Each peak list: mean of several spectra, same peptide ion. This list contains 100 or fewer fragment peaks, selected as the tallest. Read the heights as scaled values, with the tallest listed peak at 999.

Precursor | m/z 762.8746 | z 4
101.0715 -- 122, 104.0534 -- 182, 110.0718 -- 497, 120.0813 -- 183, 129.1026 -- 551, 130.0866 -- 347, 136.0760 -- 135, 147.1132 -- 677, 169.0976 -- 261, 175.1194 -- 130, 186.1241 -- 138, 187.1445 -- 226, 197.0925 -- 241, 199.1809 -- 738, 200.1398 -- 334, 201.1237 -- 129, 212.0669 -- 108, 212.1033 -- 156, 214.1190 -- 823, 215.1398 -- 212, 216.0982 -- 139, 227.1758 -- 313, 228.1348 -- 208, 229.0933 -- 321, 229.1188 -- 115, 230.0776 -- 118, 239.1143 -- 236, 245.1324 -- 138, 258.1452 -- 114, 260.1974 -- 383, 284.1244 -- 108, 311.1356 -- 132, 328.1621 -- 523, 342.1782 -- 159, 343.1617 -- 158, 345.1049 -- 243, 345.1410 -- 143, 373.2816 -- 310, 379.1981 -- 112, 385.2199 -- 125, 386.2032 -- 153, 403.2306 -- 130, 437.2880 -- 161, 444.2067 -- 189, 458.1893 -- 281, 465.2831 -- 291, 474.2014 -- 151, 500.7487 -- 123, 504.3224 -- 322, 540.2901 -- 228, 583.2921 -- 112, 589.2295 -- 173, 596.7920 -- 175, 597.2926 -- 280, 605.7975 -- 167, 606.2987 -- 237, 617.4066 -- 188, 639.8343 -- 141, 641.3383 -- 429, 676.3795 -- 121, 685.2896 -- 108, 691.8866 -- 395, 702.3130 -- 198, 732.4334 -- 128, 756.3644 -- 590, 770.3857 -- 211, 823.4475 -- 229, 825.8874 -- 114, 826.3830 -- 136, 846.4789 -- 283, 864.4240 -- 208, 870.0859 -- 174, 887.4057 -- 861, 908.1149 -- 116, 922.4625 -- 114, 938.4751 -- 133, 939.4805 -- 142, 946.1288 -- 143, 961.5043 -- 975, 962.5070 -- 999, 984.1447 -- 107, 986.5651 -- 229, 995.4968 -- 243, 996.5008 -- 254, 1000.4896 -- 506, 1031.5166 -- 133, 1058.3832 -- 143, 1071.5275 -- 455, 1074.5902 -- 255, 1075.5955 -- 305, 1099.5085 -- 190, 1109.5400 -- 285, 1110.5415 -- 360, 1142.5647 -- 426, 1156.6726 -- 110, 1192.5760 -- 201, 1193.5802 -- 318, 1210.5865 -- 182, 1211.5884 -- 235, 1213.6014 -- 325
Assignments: [(101.0715, "imm Q"), (104.0534, "imm M"), (110.0718, "imm H"), (129.1026, "y1-H2O+"), (130.0866, "y1-NH3+"), (136.0760, "imm Y"), (147.1132, "y1+"), (186.1241, "a2+"), (197.0925, "b2-NH3+"), (214.1190, "b2+"), (258.1452, "y2-NH3+"), (311.1356, "b3-NH3+"), (328.1621, "b3+"), (342.1782, "int. NNL"), (345.1410, "int. SEQ"), (385.2199, "y3-H2O+"), (386.2032, "y3-NH3+"), (403.2306, "y3+"), (444.2067, "y7++"), (500.7487, "y8++"), (540.2901, "y4+"), (641.3383, "y5+"), (756.3644, "y6+"), (870.0859, "y22+++"), (887.4057, "y7+"), (922.4625, "y16++"), (1000.4896, "y8+"), (1071.5275, "y9+"), (1142.5647, "y10+"), (1213.6014, "y11+")]
Candidate: VNNLSEQYKEMKEELAAALMDTHQQK - 99%
Modified residues: none
Chemical formula: C129H210N36O45S2
Theoretical neutral mass: 3047.4692 Da
Explained intensity: 37%
Order not shown by the fragments: V1-N2, S5-E10, M11-L15

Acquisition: Sample from Escherichia coli. Precursors were fragmented using HCD.